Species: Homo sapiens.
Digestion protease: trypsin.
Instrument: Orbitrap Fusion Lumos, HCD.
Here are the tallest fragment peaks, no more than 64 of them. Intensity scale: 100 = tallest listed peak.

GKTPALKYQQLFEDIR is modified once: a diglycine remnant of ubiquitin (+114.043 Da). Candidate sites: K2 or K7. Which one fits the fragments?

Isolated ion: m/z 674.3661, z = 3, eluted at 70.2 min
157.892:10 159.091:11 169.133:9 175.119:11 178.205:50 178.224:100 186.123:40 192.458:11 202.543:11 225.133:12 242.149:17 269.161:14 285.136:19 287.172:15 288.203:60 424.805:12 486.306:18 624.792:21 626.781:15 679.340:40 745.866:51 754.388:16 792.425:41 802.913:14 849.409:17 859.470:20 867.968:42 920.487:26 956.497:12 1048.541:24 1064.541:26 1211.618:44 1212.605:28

K7 bears the modification, and the peptide is GKTPALK[GG]YQQLFEDIR. What is seen for b2 at 186.123, b3 at 287.172 and y13^2+ at 867.968 fits K7 and does not fit K2.

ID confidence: 99%
Fragment assignments: {"175.119": "y1", "186.123": "b2", "242.149": "int(QL)", "269.161": "b3-H2O", "287.172": "b3", "288.203": "y2", "679.340": "y5", "792.425": "y6", "867.968": "y13^2+", "920.487": "y7", "1048.541": "y8", "1211.618": "y9"}